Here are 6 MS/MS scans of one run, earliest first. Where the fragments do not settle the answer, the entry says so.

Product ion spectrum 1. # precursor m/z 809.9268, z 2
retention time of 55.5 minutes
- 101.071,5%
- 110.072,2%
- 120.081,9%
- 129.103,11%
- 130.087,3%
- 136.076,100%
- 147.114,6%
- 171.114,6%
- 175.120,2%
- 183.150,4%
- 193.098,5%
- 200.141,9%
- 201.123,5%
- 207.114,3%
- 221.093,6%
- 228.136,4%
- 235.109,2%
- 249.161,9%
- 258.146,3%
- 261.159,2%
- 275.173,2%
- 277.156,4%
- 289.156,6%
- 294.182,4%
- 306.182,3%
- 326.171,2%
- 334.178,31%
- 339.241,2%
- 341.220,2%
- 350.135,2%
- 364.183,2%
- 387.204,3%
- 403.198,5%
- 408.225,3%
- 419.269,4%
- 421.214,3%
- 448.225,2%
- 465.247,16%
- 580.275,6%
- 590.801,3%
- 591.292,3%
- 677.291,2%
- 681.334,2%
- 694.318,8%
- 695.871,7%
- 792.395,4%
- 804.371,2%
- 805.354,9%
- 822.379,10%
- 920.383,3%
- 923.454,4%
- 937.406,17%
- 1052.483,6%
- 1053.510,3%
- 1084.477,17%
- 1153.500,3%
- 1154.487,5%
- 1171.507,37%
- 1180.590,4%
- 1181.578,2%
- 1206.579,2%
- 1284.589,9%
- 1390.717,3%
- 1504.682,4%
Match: IDPLKELEDYQQK
Match confidence: 0.99
Not ruled out: none in contention
Modified residues: none | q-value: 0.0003 | Source protein: Protein ATP11, mitochondrial (ATP11, P32453) | Location: 80-92
Matched peaks:
- 101.071,5% = immonium Q
- 110.072,2% = none
- 120.081,9% = none
- 129.103,11% = y1-H2O
- 130.087,3% = y1-NH3
- 136.076,100% = immonium Y
- 147.114,6% = y1
- 171.114,6% = none
- 175.120,2% = none
- 183.150,4% = none
- 193.098,5% = none
- 200.141,9% = none
- 201.123,5% = a2
- 207.114,3% = none
- 221.093,6% = none
- 228.136,4% = none
- 235.109,2% = none
- 249.161,9% = none
- 258.146,3% = y2-NH3
- 261.159,2% = none
- 275.173,2% = y2
- 277.156,4% = none
- 289.156,6% = none
- 294.182,4% = none
- 306.182,3% = none
- 326.171,2% = b3
- 334.178,31% = none
- 339.241,2% = internal PLK
- 341.220,2% = none
- 350.135,2% = none
- 364.183,2% = none
- 387.204,3% = none
- 403.198,5% = none
- 408.225,3% = none
- 419.269,4% = none
- 421.214,3% = none
- 448.225,2% = none
- 465.247,16% = none
- 580.275,6% = none
- 590.801,3% = y9^2
- 591.292,3% = none
- 677.291,2% = none
- 681.334,2% = y5
- 694.318,8% = none
- 695.871,7% = y11^2
- 792.395,4% = none
- 804.371,2% = none
- 805.354,9% = none
- 822.379,10% = none
- 920.383,3% = none
- 923.454,4% = y7
- 937.406,17% = none
- 1052.483,6% = y8
- 1053.510,3% = none
- 1084.477,17% = none
- 1153.500,3% = none
- 1154.487,5% = none
- 1171.507,37% = none
- 1180.590,4% = y9
- 1181.578,2% = none
- 1206.579,2% = none
- 1284.589,9% = none
- 1390.717,3% = y11
- 1504.682,4% = none
Probably mixed in: IGYLSFDQNDGNFK, 2+, precursor 809.38. Ions: b2 171.11, y2 294.18, b3 334.18, y3 408.23, y4 465.25, y5 580.28, y6 694.32, y7 822.38, y8 937.41, y9 1084.48, y10 1171.51, y11 1284.59, y13 1504.68

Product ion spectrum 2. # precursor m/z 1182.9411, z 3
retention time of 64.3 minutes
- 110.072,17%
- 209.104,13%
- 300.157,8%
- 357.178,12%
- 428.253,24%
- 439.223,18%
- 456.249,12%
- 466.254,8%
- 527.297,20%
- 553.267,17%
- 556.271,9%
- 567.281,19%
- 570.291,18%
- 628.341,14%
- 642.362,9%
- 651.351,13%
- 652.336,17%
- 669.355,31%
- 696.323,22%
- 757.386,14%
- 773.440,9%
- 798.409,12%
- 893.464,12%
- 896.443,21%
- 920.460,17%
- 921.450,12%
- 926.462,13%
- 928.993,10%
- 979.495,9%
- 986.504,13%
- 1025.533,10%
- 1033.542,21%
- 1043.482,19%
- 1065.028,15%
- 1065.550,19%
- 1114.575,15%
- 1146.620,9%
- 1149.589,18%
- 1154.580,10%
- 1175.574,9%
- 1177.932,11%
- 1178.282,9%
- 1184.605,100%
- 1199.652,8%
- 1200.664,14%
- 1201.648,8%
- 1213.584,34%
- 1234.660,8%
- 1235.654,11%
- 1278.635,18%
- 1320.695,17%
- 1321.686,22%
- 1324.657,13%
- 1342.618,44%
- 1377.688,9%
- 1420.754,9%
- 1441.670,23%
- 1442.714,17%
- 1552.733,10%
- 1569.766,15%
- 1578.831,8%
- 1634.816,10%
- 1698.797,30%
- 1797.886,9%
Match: HATRPPLPTLDTPSWNANSAVSSIIYETPAPSR
Match confidence: 0.90
Not ruled out: none in contention
Modified residues: none | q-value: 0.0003 | Source protein: Acetolactate synthase small subunit, mitochondrial (ILV6, P25605) | Location: 40-72
Matched peaks:
- 110.072,17% = immonium H
- 209.104,13% = b2
- 300.157,8% = none
- 357.178,12% = none
- 428.253,24% = none
- 439.223,18% = none
- 456.249,12% = none
- 466.254,8% = b4
- 527.297,20% = y5
- 553.267,17% = none
- 556.271,9% = none
- 567.281,19% = none
- 570.291,18% = none
- 628.341,14% = y6
- 642.362,9% = none
- 651.351,13% = none
- 652.336,17% = y12-NH3^2
- 669.355,31% = none
- 696.323,22% = none
- 757.386,14% = y7
- 773.440,9% = b7
- 798.409,12% = none
- 893.464,12% = none
- 896.443,21% = none
- 920.460,17% = y8
- 921.450,12% = none
- 926.462,13% = none
- 928.993,10% = none
- 979.495,9% = none
- 986.504,13% = none
- 1025.533,10% = none
- 1033.542,21% = y9
- 1043.482,19% = none
- 1065.028,15% = none
- 1065.550,19% = none
- 1114.575,15% = none
- 1146.620,9% = y10
- 1149.589,18% = none
- 1154.580,10% = none
- 1175.574,9% = none
- 1177.932,11% = none
- 1178.282,9% = none
- 1184.605,100% = none
- 1199.652,8% = b11
- 1200.664,14% = none
- 1201.648,8% = none
- 1213.584,34% = none
- 1234.660,8% = none
- 1235.654,11% = none
- 1278.635,18% = none
- 1320.695,17% = y12
- 1321.686,22% = none
- 1324.657,13% = none
- 1342.618,44% = none
- 1377.688,9% = none
- 1420.754,9% = none
- 1441.670,23% = none
- 1442.714,17% = none
- 1552.733,10% = none
- 1569.766,15% = none
- 1578.831,8% = none
- 1634.816,10% = b31-NH3^2
- 1698.797,30% = none
- 1797.886,9% = none

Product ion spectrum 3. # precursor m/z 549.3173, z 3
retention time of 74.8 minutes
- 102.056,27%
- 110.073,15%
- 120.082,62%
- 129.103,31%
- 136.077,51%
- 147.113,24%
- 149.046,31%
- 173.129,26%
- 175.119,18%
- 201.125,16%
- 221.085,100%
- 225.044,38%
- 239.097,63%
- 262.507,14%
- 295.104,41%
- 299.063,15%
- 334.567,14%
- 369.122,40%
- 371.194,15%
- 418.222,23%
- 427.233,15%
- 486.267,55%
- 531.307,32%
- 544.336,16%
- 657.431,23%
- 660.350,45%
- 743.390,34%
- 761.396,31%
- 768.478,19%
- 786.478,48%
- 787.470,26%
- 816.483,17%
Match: RNFLETVELQVGLK
Match confidence: 0.99
Not ruled out: none in contention
Modified residues: none | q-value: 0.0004 | Source protein: Large ribosomal subunit protein uL1A (RPL1A, P0CX43) | Location: 26-39
Matched peaks:
- 102.056,27% = immonium E
- 110.073,15% = none
- 120.082,62% = immonium F
- 129.103,31% = y1-H2O
- 136.077,51% = none
- 147.113,24% = y1
- 149.046,31% = none
- 173.129,26% = none
- 175.119,18% = none
- 201.125,16% = none
- 221.085,100% = none
- 225.044,38% = none
- 239.097,63% = none
- 262.507,14% = none
- 295.104,41% = none
- 299.063,15% = none
- 334.567,14% = none
- 369.122,40% = none
- 371.194,15% = internal ELQ
- 418.222,23% = b3
- 427.233,15% = none
- 486.267,55% = none
- 531.307,32% = b4
- 544.336,16% = none
- 657.431,23% = y6
- 660.350,45% = b5
- 743.390,34% = b6-H2O
- 761.396,31% = b6
- 768.478,19% = none
- 786.478,48% = y7
- 787.470,26% = none
- 816.483,17% = none

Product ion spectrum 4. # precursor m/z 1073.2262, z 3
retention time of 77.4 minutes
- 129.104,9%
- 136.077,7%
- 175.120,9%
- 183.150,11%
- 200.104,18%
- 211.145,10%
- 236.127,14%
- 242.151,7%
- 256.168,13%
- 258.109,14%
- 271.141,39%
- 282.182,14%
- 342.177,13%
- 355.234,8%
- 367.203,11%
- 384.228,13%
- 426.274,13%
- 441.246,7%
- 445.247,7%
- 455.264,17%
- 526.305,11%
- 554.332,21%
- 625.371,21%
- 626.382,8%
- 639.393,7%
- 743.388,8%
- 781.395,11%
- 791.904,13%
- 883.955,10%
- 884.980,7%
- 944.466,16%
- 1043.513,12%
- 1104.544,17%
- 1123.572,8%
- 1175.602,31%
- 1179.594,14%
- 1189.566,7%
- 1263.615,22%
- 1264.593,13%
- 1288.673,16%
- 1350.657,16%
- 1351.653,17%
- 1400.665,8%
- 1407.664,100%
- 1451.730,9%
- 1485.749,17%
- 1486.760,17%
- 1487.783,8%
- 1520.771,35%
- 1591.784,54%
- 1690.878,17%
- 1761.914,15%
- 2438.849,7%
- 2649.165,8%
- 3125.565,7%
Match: ILKDEGSKDVDVGEPIAYIADVDDDLATIK
Match confidence: 0.60
Not ruled out: none in contention
Matched peaks:
- 129.104,9% = y1-H2O
- 136.077,7% = immonium Y
- 175.120,9% = none
- 183.150,11% = none
- 200.104,18% = none
- 211.145,10% = none
- 236.127,14% = none
- 242.151,7% = none
- 256.168,13% = none
- 258.109,14% = none
- 271.141,39% = none
- 282.182,14% = none
- 342.177,13% = none
- 355.234,8% = none
- 367.203,11% = none
- 384.228,13% = none
- 426.274,13% = none
- 441.246,7% = none
- 445.247,7% = none
- 455.264,17% = none
- 526.305,11% = none
- 554.332,21% = none
- 625.371,21% = none
- 626.382,8% = none
- 639.393,7% = none
- 743.388,8% = b7
- 781.395,11% = none
- 791.904,13% = b15^2
- 883.955,10% = b17^2
- 884.980,7% = none
- 944.466,16% = none
- 1043.513,12% = none
- 1104.544,17% = y10
- 1123.572,8% = none
- 1175.602,31% = y11
- 1179.594,14% = none
- 1189.566,7% = none
- 1263.615,22% = none
- 1264.593,13% = none
- 1288.673,16% = y12
- 1350.657,16% = none
- 1351.653,17% = none
- 1400.665,8% = none
- 1407.664,100% = none
- 1451.730,9% = y13
- 1485.749,17% = b14
- 1486.760,17% = b14 isotope
- 1487.783,8% = none
- 1520.771,35% = none
- 1591.784,54% = none
- 1690.878,17% = none
- 1761.914,15% = none
- 2438.849,7% = none
- 2649.165,8% = none
- 3125.565,7% = none

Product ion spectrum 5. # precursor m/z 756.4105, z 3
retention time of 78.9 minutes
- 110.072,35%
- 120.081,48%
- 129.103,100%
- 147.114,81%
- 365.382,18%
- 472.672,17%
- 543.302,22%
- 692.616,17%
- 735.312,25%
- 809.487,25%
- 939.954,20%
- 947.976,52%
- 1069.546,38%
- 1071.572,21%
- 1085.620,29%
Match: KVAQGQNVDEIFEHALDIIK
Match confidence: 0.90
Not ruled out: none in contention
Modified residues: none | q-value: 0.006 | Source protein: ATP synthase assembly factor FMC1, mitochondrial (FMC1, P40491) | Location: 96-115
Matched peaks:
- 110.072,35% = immonium H
- 120.081,48% = immonium F
- 129.103,100% = y1-H2O
- 147.114,81% = y1
- 365.382,18% = none
- 472.672,17% = none
- 543.302,22% = y9^2
- 692.616,17% = none
- 735.312,25% = none
- 809.487,25% = y7
- 939.954,20% = none
- 947.976,52% = b17^2
- 1069.546,38% = b10
- 1071.572,21% = none
- 1085.620,29% = y9

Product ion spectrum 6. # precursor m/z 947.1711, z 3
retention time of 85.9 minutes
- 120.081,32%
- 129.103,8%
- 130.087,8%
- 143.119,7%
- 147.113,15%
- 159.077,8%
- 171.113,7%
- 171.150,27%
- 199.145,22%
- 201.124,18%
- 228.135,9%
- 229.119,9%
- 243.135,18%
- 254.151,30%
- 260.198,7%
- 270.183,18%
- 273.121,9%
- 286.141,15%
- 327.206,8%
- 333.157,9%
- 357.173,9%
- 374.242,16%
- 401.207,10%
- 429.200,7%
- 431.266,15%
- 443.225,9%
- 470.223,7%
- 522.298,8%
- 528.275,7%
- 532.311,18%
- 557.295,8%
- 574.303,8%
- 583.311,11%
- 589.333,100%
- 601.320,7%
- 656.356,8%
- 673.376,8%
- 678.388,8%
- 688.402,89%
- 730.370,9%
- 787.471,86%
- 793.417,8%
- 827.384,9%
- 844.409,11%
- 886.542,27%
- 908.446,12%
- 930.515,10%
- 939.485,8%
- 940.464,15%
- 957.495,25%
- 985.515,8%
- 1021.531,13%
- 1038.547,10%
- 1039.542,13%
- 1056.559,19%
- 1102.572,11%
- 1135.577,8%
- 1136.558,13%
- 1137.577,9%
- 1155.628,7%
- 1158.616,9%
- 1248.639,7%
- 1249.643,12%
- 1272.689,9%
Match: VVAVFDLGGGTFDISILDIDNGVFEVK
Match confidence: 0.90
Not ruled out: none in contention
Modified residues: none | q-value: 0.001 | Source protein: Import motor subunit, mitochondrial (SSC1, P0CS90) | Location: 216-242
Matched peaks:
- 120.081,32% = immonium F
- 129.103,8% = y1-H2O
- 130.087,8% = y1-NH3
- 143.119,7% = none
- 147.113,15% = y1
- 159.077,8% = none
- 171.113,7% = none
- 171.150,27% = a2
- 199.145,22% = b2
- 201.124,18% = none
- 228.135,9% = none
- 229.119,9% = none
- 243.135,18% = none
- 254.151,30% = none
- 260.198,7% = none
- 270.183,18% = b3
- 273.121,9% = none
- 286.141,15% = none
- 327.206,8% = none
- 333.157,9% = none
- 357.173,9% = none
- 374.242,16% = none
- 401.207,10% = none
- 429.200,7% = none
- 431.266,15% = none
- 443.225,9% = none
- 470.223,7% = none
- 522.298,8% = y4
- 528.275,7% = none
- 532.311,18% = none
- 557.295,8% = none
- 574.303,8% = none
- 583.311,11% = none
- 589.333,100% = none
- 601.320,7% = none
- 656.356,8% = none
- 673.376,8% = none
- 678.388,8% = y6
- 688.402,89% = none
- 730.370,9% = none
- 787.471,86% = none
- 793.417,8% = none
- 827.384,9% = none
- 844.409,11% = none
- 886.542,27% = none
- 908.446,12% = none
- 930.515,10% = none
- 939.485,8% = none
- 940.464,15% = none
- 957.495,25% = none
- 985.515,8% = none
- 1021.531,13% = none
- 1038.547,10% = none
- 1039.542,13% = y20-H2O^2
- 1056.559,19% = none
- 1102.572,11% = none
- 1135.577,8% = y10
- 1136.558,13% = none
- 1137.577,9% = none
- 1155.628,7% = none
- 1158.616,9% = none
- 1248.639,7% = y11
- 1249.643,12% = none
- 1272.689,9% = none

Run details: Sample origin: Saccharomyces cerevisiae. Conditions of this sample: material: mitochondria; genotype: wild type; method: Orbitrap Exploris 480, DDA positive mode. Digestion: trypsin. How were the ions fragmented? By HCD.